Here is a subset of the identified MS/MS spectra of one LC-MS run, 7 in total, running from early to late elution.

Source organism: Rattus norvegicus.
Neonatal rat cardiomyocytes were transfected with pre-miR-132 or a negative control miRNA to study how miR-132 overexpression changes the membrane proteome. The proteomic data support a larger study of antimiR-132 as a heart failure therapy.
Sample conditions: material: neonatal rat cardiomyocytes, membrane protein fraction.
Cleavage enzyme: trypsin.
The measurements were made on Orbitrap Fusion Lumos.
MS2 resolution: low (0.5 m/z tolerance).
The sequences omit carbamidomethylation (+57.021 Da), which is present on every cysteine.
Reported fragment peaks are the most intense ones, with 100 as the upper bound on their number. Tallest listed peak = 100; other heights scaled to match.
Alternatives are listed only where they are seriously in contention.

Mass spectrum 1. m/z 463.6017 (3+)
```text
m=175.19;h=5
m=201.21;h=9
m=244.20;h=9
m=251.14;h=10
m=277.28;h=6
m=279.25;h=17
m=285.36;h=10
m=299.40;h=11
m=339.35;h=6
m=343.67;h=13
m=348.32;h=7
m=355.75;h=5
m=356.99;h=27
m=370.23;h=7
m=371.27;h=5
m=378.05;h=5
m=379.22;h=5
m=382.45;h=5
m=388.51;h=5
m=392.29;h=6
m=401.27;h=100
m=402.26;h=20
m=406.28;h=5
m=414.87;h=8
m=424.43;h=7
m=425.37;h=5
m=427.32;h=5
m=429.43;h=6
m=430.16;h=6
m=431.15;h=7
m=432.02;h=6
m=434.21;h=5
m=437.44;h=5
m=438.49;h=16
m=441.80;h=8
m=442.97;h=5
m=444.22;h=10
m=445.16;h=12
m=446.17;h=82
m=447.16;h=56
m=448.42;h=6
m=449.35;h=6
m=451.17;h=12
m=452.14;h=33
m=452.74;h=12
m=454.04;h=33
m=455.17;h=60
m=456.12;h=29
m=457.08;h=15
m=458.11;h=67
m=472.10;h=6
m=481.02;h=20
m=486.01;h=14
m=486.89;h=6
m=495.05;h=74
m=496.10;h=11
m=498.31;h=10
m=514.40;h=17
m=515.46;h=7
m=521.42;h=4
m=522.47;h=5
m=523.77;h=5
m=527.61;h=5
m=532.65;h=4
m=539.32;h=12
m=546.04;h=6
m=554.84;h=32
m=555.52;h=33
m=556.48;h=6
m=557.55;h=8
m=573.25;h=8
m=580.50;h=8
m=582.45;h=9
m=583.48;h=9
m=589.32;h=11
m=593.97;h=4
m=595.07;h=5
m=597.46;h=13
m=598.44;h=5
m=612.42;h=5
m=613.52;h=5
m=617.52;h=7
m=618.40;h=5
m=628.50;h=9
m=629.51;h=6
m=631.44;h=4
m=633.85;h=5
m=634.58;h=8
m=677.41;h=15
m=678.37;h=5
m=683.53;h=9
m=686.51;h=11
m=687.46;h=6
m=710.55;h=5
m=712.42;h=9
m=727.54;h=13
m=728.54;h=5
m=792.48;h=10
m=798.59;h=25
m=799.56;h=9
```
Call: KKGIAVDYLPER (confident)
Elemental formula: C63H105N17O18
Residues the ladder does not order: K1-I4, P10-E11
Assignments: {"175.19": "y1", "401.27": "y3", "201.21": "y3^2", "514.40": "y4", "677.41": "y5", "792.48": "y6", "446.17": "y7^2", "427.32": "b4", "498.31": "b5", "597.46": "b6", "299.40": "b6^2", "712.42": "b7", "356.99": "b7^2", "438.49": "b8^2", "495.05": "b9^2", "486.01": "b9-18^2", "402.26": "y3 isotope", "515.46": "y4 isotope", "598.44": "b6 isotope", "678.37": "y5 isotope"}

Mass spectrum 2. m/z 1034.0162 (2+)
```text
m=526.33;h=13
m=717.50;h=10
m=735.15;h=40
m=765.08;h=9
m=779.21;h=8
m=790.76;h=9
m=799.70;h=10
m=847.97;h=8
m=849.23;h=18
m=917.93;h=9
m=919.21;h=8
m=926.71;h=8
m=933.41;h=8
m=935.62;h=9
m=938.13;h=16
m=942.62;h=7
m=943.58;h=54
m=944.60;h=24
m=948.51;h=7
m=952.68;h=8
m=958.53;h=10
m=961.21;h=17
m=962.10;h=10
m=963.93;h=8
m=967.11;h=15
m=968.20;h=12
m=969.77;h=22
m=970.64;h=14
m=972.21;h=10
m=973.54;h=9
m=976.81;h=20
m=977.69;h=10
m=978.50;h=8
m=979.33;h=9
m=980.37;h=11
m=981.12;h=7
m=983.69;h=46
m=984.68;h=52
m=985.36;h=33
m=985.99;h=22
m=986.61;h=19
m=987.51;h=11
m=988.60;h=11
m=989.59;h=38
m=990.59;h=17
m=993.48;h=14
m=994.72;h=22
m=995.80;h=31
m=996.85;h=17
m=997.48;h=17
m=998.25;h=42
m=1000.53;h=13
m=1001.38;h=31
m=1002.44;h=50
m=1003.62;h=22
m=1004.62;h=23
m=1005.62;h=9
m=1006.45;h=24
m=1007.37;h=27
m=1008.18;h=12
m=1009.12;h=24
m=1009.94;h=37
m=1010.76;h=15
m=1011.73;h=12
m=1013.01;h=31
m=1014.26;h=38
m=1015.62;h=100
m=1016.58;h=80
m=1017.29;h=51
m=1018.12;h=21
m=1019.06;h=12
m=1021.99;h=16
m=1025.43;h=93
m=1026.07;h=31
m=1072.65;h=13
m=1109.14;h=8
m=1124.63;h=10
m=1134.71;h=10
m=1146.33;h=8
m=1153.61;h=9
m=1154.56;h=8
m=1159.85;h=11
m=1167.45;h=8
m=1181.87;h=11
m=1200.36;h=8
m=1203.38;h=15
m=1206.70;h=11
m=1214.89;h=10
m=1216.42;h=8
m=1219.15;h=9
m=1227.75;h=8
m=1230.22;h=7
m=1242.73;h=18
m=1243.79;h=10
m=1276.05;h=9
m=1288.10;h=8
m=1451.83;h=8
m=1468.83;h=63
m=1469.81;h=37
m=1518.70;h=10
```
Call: QLEVEPEGLEPEAENKQK (confident)
Elemental formula: C88H143N23O34
Residues the ladder does not order: Q1-E3, P6-E7, G8-L9, P11-E12, A13-K18
Assignments: {"717.50": "y6", "943.58": "y8", "1072.65": "y9", "1242.73": "y11", "1468.83": "y13", "735.15": "y13^2", "799.70": "y14^2", "849.23": "y15^2", "995.80": "b9", "1124.63": "b10", "1451.83": "y13-17", "1025.43": "precursor-18^2", "944.60": "y8 isotope", "996.85": "b9 isotope", "1243.79": "y11 isotope", "1469.81": "y13 isotope"}

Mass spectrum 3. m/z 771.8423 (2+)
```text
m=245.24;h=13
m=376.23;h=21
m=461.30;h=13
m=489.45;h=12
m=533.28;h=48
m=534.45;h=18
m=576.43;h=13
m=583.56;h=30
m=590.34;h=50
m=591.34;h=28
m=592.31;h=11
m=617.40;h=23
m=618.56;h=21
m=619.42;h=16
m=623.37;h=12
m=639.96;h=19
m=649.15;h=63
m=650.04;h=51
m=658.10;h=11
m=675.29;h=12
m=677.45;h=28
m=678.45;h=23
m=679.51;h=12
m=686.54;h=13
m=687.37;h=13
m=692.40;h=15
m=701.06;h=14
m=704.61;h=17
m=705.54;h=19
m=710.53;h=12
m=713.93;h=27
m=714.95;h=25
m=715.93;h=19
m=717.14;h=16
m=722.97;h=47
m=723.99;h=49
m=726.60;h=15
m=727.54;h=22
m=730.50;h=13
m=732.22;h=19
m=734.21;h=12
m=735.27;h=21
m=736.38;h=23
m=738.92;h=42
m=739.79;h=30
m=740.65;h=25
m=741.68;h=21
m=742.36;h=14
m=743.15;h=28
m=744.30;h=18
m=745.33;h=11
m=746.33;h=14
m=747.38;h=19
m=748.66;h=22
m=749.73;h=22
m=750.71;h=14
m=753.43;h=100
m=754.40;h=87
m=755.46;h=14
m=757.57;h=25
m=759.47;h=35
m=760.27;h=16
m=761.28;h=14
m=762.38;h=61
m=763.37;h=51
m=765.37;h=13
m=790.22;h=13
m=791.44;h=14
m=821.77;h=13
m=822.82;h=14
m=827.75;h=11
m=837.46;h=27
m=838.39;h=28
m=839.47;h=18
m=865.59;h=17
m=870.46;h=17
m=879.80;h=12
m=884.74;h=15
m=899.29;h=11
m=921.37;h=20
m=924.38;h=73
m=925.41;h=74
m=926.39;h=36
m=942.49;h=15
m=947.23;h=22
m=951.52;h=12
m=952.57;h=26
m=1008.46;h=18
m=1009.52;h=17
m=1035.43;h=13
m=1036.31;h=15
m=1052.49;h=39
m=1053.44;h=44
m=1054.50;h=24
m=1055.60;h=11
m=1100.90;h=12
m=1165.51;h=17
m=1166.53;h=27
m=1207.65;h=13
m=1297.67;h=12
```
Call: QSCRSSM[Oxidation]AELMAR (fairly confident)
Elemental formula: C58H103N21O22S3
Residues the ladder does not order: Q1-C3, R4-S6, M7-E9, A12-R13
Assignments: {"837.46": "y7", "376.23": "b3", "1053.44": "b9", "1166.53": "b10", "1297.67": "b11", "1035.43": "b9-18", "1036.31": "b9-17", "924.38": "y8 or b8", "762.38": "precursor-18^2", "1054.50": "b9 isotope"}

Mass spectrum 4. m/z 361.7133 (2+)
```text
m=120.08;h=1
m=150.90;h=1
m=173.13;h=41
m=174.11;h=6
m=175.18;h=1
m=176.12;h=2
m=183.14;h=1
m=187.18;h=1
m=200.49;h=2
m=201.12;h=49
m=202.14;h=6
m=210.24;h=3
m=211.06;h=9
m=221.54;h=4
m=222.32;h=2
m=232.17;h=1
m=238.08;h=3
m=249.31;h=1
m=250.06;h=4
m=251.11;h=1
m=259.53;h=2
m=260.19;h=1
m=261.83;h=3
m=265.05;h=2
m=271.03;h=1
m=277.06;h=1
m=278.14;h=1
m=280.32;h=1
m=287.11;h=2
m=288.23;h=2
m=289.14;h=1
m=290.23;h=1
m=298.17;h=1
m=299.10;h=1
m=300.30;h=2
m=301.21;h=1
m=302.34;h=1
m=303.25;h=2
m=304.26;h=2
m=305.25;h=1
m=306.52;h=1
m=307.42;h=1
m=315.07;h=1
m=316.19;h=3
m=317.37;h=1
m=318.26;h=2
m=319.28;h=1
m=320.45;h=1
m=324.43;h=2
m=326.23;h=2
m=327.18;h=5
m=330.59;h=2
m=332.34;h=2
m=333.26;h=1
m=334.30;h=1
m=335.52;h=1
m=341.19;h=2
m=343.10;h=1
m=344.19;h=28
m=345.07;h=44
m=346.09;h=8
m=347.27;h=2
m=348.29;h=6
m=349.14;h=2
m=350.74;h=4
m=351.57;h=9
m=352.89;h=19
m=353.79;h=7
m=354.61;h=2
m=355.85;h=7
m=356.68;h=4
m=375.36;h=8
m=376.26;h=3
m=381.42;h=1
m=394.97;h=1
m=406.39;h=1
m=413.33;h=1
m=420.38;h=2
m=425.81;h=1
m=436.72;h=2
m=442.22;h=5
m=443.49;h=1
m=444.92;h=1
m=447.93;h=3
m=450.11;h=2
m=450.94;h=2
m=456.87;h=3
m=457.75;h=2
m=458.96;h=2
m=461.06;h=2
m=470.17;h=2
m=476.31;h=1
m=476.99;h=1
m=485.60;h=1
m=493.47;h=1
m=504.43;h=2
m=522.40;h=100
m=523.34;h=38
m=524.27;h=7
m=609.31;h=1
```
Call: ATFAGKK (fairly confident)
Elemental formula: C33H55N9O9
Residues the ladder does not order: A1-T2, F3-K7
Assignments: {"173.13": "b2", "352.89": "precursor-18^2"}

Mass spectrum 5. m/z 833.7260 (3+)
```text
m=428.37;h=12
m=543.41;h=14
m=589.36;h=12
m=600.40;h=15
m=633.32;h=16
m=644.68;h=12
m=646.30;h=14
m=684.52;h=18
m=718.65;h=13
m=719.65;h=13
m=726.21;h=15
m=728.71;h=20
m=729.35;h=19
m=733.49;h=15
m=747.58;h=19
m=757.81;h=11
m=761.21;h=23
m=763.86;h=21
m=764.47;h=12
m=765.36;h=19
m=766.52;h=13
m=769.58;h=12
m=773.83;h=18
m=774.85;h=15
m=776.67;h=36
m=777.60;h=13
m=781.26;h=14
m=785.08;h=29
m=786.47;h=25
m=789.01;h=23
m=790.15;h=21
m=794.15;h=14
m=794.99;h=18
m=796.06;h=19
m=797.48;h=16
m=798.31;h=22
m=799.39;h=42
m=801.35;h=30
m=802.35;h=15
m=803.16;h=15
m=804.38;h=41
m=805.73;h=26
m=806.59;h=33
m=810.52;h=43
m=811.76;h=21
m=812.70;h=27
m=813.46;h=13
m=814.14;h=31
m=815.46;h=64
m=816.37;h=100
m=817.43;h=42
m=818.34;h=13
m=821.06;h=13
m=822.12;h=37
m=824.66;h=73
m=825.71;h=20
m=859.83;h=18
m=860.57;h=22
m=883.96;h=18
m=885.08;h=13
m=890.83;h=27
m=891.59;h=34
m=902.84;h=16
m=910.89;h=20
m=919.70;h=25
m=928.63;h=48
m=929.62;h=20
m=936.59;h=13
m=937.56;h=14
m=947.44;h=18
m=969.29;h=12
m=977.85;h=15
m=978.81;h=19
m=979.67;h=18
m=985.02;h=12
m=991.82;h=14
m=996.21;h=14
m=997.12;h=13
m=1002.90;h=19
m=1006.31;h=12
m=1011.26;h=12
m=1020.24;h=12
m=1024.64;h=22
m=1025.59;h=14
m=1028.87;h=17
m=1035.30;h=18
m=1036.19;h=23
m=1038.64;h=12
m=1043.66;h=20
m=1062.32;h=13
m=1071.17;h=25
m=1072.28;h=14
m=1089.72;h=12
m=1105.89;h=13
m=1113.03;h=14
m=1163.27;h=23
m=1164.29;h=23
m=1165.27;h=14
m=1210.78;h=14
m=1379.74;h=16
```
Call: ATGEADVHFDTHEDAVAAMLKDR (confident)
Elemental formula: C105H163N31O38S
Residues the ladder does not order: G3-E4, A5-V7, F9-E13, D14-V16, A18-M19, L20-D22
Assignments: {"733.49": "y6", "804.38": "y7", "1089.72": "y10", "859.83": "y15^2", "928.63": "y16^2", "1071.17": "y19^2", "776.67": "y21^3", "810.52": "y22^3", "781.26": "b8", "883.96": "b17^2", "985.02": "b19^2", "1163.27": "b22^2", "786.47": "y14^2 or y7-18", "919.70": "b18^2 or y16-18^2"}

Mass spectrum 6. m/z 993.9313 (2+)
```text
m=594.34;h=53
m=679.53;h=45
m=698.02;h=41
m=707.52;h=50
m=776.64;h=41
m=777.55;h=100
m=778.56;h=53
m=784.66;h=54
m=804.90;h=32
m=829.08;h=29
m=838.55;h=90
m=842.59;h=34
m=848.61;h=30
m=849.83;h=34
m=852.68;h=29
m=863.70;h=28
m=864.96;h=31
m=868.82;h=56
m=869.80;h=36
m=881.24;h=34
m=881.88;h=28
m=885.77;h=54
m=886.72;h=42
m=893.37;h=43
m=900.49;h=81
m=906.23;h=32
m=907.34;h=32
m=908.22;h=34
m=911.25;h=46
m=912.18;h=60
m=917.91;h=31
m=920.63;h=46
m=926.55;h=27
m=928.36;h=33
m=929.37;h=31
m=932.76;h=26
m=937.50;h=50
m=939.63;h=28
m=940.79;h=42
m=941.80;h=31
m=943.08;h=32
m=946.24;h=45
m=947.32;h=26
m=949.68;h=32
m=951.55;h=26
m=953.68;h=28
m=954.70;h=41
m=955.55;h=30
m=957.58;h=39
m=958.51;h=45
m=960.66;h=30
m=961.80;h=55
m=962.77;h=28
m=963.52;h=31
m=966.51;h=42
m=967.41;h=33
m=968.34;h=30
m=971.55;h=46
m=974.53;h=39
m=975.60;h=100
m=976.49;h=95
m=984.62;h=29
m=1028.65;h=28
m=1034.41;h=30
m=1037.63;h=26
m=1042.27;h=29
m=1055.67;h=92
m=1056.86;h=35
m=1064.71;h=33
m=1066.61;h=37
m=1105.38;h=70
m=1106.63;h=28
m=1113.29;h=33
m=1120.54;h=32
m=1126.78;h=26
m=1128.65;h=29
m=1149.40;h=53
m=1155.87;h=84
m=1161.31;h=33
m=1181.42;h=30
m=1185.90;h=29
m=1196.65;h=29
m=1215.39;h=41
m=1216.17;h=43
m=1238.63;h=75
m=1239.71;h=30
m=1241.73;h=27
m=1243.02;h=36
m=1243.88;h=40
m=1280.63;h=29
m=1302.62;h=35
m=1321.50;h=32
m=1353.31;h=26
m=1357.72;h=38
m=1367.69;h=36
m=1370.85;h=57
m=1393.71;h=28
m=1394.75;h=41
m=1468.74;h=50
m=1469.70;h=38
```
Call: SGTSWTEGDEVMLTCSAR (fairly confident)
Elemental formula: C80H127N23O32S2
Residues the ladder does not order: S1-W5, G8-D9, T14-R18
Assignments: {"594.34": "y5", "707.52": "y6", "838.55": "y7", "937.50": "y8", "1066.61": "y9", "1238.63": "y11", "1367.69": "y12", "1468.74": "y13", "1280.63": "b12", "1393.71": "b13", "1239.71": "y11 isotope", "1469.70": "y13 isotope"}

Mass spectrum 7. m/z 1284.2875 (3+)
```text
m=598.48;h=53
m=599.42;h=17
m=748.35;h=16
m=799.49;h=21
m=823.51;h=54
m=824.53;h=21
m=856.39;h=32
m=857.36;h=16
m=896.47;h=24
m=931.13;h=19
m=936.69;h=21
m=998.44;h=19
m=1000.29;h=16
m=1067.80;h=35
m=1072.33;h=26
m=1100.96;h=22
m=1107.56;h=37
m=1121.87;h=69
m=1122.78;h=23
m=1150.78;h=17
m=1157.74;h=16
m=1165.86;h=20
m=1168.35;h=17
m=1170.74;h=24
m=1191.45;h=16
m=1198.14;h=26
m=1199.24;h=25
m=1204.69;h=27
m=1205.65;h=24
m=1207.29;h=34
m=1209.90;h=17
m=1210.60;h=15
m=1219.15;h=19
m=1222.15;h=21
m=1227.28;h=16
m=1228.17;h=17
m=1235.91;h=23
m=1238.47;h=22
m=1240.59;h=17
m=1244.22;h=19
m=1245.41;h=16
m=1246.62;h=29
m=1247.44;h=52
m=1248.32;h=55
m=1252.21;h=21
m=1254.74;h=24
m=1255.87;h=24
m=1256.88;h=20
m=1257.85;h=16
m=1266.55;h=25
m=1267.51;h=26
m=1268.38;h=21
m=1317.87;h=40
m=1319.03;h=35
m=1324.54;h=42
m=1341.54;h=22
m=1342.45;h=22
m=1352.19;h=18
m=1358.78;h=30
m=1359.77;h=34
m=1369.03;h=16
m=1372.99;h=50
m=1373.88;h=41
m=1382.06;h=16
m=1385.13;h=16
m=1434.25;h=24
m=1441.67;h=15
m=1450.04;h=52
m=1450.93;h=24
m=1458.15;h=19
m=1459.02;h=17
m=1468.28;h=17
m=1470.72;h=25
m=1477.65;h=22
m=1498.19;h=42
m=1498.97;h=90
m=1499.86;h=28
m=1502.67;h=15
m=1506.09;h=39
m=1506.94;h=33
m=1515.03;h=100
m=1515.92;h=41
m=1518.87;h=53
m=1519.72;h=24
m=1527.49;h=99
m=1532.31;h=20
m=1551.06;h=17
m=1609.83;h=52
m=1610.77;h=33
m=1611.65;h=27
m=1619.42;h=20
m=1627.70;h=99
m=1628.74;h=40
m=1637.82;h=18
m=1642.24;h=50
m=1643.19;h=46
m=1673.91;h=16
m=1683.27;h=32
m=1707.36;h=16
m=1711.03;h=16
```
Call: GRTGDSGPAGPPGPPGPPGPPGPPSGGYDFSFLPQPPQEK (fairly confident)
Elemental formula: C174H252N46O54
Residues the ladder does not order: G1-D5, S6-A9, P12-G13, P15-G16, P17-G19, P20-G22, P23-D29, S31-F32, P34-Q35, P36-K40
Assignments: {"598.48": "y5", "823.51": "y7", "936.69": "y8", "1170.74": "y10", "1317.87": "y11", "1121.87": "y21^2", "1247.44": "y24^2", "1324.54": "y26^2", "1372.99": "y27^2", "1450.04": "y29^2", "1498.19": "y30^2", "1683.27": "y35^2", "799.49": "b9", "856.39": "b10", "1107.56": "b13", "1204.69": "b14", "1358.78": "b16", "1609.83": "b19", "931.13": "b22^2", "1458.15": "b32^2", "1515.03": "b33^2", "1627.70": "b35^2", "599.42": "y5 isotope", "824.53": "y7 isotope", "857.36": "b10 isotope", "1205.65": "b14 isotope", "1319.03": "y11 isotope", "1610.77": "b19 isotope"}